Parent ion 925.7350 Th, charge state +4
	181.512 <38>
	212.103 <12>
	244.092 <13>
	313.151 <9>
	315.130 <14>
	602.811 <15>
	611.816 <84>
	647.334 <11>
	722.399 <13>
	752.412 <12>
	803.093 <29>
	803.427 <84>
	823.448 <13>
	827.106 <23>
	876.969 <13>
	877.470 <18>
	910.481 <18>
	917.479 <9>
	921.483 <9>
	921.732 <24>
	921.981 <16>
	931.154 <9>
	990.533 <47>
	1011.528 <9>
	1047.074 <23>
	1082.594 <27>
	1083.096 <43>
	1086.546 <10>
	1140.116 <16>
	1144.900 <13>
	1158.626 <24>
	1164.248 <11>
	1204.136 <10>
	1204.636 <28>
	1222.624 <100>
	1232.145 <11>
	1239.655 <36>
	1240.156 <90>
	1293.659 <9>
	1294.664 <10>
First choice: WLGLNSHVLWAHPAAVVQLANEAPNTSAFM(ox)VALR
Confidence in the match: 0.90
PTMs: oxidation on M30
Elemental formula: C169H259N47O45S
Monoisotopic mass: 3698.9144 Da
Share of listed intensity explained: 76%
Bonds covered: 10 of 33
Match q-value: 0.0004
Organism: Chlamydomonas reinhardtii
Observed mass: 3698.911 Da
Order taken from the database: W1-V16, V17-Q18, N21-E22, P24-N25, F29-R34
Assigned peaks:
212.103	internal PN
244.092	internal NE
313.151	internal PNT
315.130	internal ANE
602.811	y11-H2O++
611.816	y11++
647.334	y12++
752.412	y6
803.093	b22+++
823.448	y7
876.969	b16++
877.470	b16++ M+1
910.481	y8
921.483	prec-NH3++++
921.732	prec-NH3++++ M+1
921.981	prec-NH3++++ M+2
990.533	b18++
1011.528	y9
1047.074	b19++
1082.594	b20++
1083.096	b20++ M+1
1158.626	y11-CH4SO
1204.136	b22++
1204.636	b22++ M+1
1222.624	y11
1239.655	b23++
1240.156	b23++ M+1
1293.659	y12
1294.664	y12 M+1

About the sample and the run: The sample comes from Chlamydomonas reinhardtii. Sample conditions: strain: CC-4422 (dhc1b-3, mt+); genotype: dhc1b-3 temperature-sensitive dynein-2 heavy chain mutant; material: cilia; treatment: 34 °C for 10 hours, in situ DSSO cross-linking; medium: Tris-acetate-phosphate (TAP); extract: DSSO cross-linked peptides, size exclusion chromatography fraction; fraction: SEC A4. The protease used was trypsin. The experiment used Orbitrap Eclipse as its mass spectrometer.